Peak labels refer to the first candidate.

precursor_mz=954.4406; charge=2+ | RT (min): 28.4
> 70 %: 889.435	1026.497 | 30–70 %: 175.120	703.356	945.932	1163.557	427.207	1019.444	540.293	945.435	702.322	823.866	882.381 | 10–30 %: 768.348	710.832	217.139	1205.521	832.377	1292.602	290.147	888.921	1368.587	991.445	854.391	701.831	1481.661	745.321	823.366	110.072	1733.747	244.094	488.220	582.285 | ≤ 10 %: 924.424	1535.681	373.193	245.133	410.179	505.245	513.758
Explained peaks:
175.120	y1 +R
290.147	y2 +D
427.207	y3 +H
540.293	y4 +L
703.356	y5 +Y
889.435	y6 +W
1026.497	y7 +H
1163.557	y8 +H
582.285	y8++
1292.602	y9 +E
710.832	y10++ +Q
1535.681	y11 +D
768.348	y11++
832.377	y12++ +Q
888.921	y13++ +L
245.133	b2 +ML
373.193	b3 +Q
488.220	b4 +D
745.321	b6 +QE
882.381	b7 +H
1019.444	b8 +H
1205.521	b9 +W
1368.587	b10 +Y
1481.661	b11 +L
1733.747	b13 +HD
410.179	y3-NH3
701.831	y10-H2O++
702.322	y10-NH3++
823.366	y12-H2O++
823.866	y12-NH3++
217.139	a2
854.391	a7
991.445	a8
945.435	precursor-H2O++
945.932	precursor-NH3++
244.094	int. QD
110.072	imm H
Call: MLQDQEHHWYLHDR [high]
Modifications: none; Chemical formula: C84H118N26O24S; Theoretical neutral mass: 1906.8533 Da; Precursor mass error: +7.0 ppm; Explained intensity: 98%; From protein: Kallistatin (SERPINA4, P29622); Protein positions: 246-259; Taxon: Homo sapiens; Stretches of unproven order: none

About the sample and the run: The sample was prepared from Homo sapiens. Fragmentation type: HCD.